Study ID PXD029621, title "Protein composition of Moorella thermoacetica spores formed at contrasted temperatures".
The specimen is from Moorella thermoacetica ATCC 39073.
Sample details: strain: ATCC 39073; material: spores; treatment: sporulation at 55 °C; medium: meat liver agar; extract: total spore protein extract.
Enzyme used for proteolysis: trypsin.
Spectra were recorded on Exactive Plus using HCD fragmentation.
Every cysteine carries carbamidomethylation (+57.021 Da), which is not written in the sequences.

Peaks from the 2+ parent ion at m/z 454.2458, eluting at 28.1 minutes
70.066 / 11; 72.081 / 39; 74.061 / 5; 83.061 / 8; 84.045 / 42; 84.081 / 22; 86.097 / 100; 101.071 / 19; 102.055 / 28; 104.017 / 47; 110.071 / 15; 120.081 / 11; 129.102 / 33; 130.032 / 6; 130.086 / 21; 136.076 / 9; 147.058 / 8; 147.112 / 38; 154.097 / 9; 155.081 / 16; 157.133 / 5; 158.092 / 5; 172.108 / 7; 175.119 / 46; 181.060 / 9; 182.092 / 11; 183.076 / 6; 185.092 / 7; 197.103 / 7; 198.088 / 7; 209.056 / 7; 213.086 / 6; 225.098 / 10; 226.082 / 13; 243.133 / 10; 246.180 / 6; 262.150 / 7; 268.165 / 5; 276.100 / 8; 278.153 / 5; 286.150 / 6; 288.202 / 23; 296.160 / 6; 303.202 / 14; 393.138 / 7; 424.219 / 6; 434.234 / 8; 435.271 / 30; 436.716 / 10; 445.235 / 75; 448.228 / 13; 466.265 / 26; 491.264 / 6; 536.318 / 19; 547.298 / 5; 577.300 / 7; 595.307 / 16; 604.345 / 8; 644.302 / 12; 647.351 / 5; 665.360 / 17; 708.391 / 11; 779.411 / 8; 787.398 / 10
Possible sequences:
1. QALEYGVK, probability 99%
PTMs: none
Chemical formula: C41H66N10O13
Calculated mass: 906.4811 Da
Intensity explained: 48%
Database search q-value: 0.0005
Residues the ladder does not order: Q1-A2
Matched peaks:
- 86.097: immonium L/I
- 84.045: immonium E-H2O
- 72.081: immonium V
- 147.112: y1
- 129.102: y1-H2O
- 102.055: immonium E
- 466.265: y4
- 84.081: immonium K-NH3
- 130.086: y1-NH3
- 101.071: a1
- 595.307: y5
- 303.202: y3
- 644.302: b6-H2O
- 708.391: y6
- 182.092: b2-H2O
- 243.133: LE internal
- 136.076: immonium Y
- 577.300: y5-H2O
- 172.108: a2
- 183.076: b2-NH3
- 246.180: y2
- 424.219: b4-H2O
- 296.160: b3-NH3